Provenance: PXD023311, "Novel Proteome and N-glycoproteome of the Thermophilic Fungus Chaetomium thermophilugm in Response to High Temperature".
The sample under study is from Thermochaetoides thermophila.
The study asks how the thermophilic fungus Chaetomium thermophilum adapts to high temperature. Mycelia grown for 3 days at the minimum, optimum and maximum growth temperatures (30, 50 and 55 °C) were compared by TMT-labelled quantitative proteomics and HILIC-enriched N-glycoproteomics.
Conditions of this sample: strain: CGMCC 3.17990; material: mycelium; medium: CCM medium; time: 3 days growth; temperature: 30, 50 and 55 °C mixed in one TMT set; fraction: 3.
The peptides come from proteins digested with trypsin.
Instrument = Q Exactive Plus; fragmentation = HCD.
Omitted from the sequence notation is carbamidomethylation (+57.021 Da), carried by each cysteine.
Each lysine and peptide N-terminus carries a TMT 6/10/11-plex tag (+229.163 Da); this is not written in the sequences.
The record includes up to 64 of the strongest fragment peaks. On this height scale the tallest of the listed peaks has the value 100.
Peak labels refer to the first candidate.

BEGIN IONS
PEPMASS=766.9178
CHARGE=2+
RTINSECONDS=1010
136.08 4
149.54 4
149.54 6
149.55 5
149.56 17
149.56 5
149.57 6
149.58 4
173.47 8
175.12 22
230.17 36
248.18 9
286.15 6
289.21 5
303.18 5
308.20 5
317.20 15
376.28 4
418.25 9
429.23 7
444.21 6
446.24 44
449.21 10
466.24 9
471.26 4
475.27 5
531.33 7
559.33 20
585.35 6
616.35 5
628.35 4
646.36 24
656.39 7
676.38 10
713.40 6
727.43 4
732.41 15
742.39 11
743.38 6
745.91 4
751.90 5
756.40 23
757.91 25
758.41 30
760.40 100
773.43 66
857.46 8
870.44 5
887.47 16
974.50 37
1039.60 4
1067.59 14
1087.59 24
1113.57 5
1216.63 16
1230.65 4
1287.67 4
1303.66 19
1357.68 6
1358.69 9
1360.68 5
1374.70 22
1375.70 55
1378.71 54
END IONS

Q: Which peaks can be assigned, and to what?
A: 760.40 -> b5, 773.43 -> y7, 446.24 -> b2, 974.50 -> y9, 230.17 -> tag ion, 758.41 -> prec-NH3 2+, 757.91 -> prec-H2O 2+, 646.36 -> b4, 1087.59 -> y10, 756.40 -> y7-NH3, 175.12 -> y1, 559.33 -> b3, 1216.63 -> y11, 887.47 -> y8, 317.20 -> b1, 732.41 -> a5, 1067.59 -> b8, 742.39 -> b5-H2O, 449.21 -> y4-NH3, 676.38 -> y6, 466.24 -> y4, 418.25 -> a2, 857.46 -> b6, 531.33 -> a3, 286.15 -> y3-NH3, 444.21 -> internal EISN, 870.44 -> y8-NH3, 308.20 -> internal PPI, 303.18 -> y3, 289.21 -> a1, 136.08 -> imm. Y, 628.35 -> b4-H2O, 471.26 -> internal PPIY, 1230.65 -> b9, 1287.67 -> b10, 1039.60 -> a8

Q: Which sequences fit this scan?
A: SEISNPPIYGAR
Probability correct: 99%